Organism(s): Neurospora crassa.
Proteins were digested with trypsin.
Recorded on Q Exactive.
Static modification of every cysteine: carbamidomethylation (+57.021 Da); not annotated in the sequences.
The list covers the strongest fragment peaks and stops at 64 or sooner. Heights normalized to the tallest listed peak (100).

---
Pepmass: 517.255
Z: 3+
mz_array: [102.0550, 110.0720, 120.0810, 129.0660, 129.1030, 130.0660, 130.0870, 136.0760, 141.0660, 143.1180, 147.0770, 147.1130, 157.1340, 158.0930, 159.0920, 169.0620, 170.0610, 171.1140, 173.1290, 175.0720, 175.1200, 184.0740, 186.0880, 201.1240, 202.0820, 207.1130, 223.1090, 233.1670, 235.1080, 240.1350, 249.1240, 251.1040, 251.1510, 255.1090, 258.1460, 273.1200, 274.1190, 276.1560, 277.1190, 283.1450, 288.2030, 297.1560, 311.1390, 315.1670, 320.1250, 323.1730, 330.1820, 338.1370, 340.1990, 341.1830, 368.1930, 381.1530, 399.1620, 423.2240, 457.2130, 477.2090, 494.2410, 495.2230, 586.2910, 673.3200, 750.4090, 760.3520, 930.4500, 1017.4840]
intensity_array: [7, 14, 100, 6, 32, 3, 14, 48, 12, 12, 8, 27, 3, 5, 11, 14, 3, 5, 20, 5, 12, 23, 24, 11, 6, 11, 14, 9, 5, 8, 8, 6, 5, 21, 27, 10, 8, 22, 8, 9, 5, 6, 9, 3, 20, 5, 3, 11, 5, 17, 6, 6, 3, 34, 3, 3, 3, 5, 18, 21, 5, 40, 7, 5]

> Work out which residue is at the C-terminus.
K (lysine).

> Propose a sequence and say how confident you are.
{"ANSLFSGLSSYFEK": "99%"}

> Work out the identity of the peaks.
  102.06 Imm-E
  120.08 Imm-F
  129.10 y1-H2O
  130.07 y2-NH3 2+
  130.09 y1-NH3
  136.08 Imm-Y
  143.12 int. GL-CO
  147.08 int. SS-CO
  147.11 y1
  158.09 a2
  169.06 b2-NH3
  171.11 int. GL
  173.13 int. SL-CO
  175.07 int. SS
  184.07 int. NS-H2O
  186.09 b2
  201.12 int. SL
  202.08 int. NS
  207.11 int. FS-CO
  223.11 int. SY-CO
  235.11 int. FS
  249.12 int. FE-CO
  251.10 int. SY
  255.11 b3-H2O
  258.15 y2-H2O
  273.12 b3
  276.16 y2
  277.12 int. FE
  283.15 int. YF-CO
  297.16 int. NSL-H2O
  311.14 int. YF
  315.17 int. NSL
  320.13 int. SSY-H2O
  338.14 int. SSY
  368.19 b4-H2O
  423.22 y3
  586.29 y4
  673.32 y5
  760.35 y6
  930.45 y8
  1017.48 y9

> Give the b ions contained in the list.
b2 and b3.

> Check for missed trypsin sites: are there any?
The peptide contains none.